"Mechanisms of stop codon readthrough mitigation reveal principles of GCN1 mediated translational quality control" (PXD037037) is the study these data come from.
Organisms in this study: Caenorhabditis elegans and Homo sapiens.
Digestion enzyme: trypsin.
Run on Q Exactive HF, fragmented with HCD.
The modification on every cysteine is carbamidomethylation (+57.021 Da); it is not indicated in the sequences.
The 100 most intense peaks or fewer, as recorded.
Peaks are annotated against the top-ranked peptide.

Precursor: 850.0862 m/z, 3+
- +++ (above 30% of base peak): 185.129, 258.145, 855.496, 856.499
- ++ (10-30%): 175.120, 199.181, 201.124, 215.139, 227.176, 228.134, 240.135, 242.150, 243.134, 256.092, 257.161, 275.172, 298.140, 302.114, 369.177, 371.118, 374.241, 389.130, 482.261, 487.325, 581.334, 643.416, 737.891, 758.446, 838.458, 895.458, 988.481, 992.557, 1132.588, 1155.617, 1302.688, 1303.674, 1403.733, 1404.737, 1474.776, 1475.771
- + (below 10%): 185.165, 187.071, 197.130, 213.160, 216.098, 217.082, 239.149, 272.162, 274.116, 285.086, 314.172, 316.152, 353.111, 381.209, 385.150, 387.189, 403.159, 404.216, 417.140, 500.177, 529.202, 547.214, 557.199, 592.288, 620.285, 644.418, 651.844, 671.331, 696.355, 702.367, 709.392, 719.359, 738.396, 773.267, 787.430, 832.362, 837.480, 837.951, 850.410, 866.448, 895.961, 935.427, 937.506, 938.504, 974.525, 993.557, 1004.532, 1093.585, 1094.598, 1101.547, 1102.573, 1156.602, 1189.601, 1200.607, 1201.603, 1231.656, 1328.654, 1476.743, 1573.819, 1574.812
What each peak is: 275.172 y2 +QK, 374.241 y3 +V, 487.325 y4 +I, 643.416 y6 +GV, 758.446 y7 +N(deam), 855.496 y8 +P, 992.557 y9 +H, 1155.617 y10 +Y, 1302.688 y11 +F, 651.844 y11++, 1403.733 y12 +T, 702.367 y12++, 1474.776 y13 +A, 737.891 y13++, 1573.819 y14 +V, 787.430 y14++, 837.951 y15++ +T, 895.458 y16++ +D, 185.129 b2 +AI, 314.172 b3 +E, 257.161 y2-H2O, 258.145 y2-NH3, 838.458 y8-NH3, 185.165 int(VI-CO), 187.071 int(EG), 201.124 int(TV), 213.160 int(VI), 215.139 int(IE-CO), 217.082 int(DT), 228.134 int(VQ), 243.134 int(IE), 272.162 int(TVA), 298.140 int(DTV-H2O), 302.114 int(DW), 316.152 int(DTV), 369.177 int(PN(deam)GV), 385.150 int(WDT-H2O), 387.189 int(IEGS), 389.130 int(EGSD), 403.159 int(WDT), 417.140 int(DWD), 482.261 int(PN(deam)GVI), 581.334 int(PN(deam)GVIV), 644.418 y6 13C, 738.396 y13++ 13C, 856.499 y8 13C, 895.961 y16++ 13C, 993.557 y9 13C, 1404.737 y12 13C, 1475.771 y13 13C, 1574.812 y14 13C
Peptide matches:
1) AIEGSDWDTVATFYHPN(deam)GVIVQK: 0.99
PTMs: deamidation on N17
Calculated monoisotopic mass: 2547.2282 Da
Mass error: +3.4 ppm
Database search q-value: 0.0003
Organism: Caenorhabditis elegans
Precursor neutral mass: 2547.237 Da
Order not shown by the fragments: A1-I2, G4-W7, G18-V19, Q22-K23